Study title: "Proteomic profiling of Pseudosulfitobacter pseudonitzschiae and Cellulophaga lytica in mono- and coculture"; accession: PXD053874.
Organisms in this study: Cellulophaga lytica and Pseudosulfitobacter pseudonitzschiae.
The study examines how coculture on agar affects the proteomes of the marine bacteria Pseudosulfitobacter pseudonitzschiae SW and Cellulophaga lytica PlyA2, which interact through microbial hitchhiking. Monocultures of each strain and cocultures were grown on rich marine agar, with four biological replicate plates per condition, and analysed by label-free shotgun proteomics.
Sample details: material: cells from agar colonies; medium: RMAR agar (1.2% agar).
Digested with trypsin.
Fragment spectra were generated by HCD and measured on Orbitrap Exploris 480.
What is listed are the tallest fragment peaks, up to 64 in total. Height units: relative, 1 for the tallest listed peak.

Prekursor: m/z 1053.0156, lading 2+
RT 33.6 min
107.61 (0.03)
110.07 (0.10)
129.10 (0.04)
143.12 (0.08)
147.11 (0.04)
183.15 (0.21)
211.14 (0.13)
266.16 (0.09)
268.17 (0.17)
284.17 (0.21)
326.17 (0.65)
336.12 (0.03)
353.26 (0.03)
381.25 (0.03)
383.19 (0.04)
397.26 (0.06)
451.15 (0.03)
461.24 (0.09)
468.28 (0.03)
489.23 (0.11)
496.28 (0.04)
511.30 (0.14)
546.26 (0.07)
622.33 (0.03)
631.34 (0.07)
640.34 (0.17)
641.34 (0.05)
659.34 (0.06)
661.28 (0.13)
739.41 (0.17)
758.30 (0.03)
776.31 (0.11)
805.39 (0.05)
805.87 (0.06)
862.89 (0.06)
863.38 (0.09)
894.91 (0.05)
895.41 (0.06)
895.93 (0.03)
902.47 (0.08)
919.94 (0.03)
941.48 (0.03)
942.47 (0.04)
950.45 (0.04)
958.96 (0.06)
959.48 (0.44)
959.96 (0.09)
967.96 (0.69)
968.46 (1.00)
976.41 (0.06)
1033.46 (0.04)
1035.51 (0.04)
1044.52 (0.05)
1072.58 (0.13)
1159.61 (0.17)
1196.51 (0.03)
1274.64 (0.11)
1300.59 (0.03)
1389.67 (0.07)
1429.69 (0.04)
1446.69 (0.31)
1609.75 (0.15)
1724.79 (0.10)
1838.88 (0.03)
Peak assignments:
110.07  H immonium
129.10  y1-H2O
143.12  a2
147.11  y1
183.15  int LP-CO
211.14  int LP
266.16  y2-H2O
268.17  b3
284.17  y2
326.17  int PLD
336.12  int DYG
353.26  a4
381.25  b4
397.26  y3
451.15  int DYGD
468.28  a5
489.23  int PLDY
496.28  b5
511.30  y4
546.26  int PLDYG
622.33  y5-H2O
631.34  a6
640.34  y5
641.34  b6-H2O
659.34  b6
661.28  int PLDYGD
739.41  y6
862.89  y15^2+
902.47  y7
941.48  y8-H2O
942.47  y8-NH3
958.96  y17-H2O^2+
967.96  y17^2+
968.46  y17^2+ M+1
1072.58  y9
1159.61  y10
1274.64  y11
1389.67  y12
1446.69  y13
1609.75  y14
1724.79  y15
Rank 1: GLPLDYGDDSLGYVENIHK (0.99)
Elemental formula: C94H141N23O32
Theoretical neutral mass: 2104.0113 Da
Bonds covered: 16 of 18
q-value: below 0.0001
Order taken from the database: G1-L2, L11-G12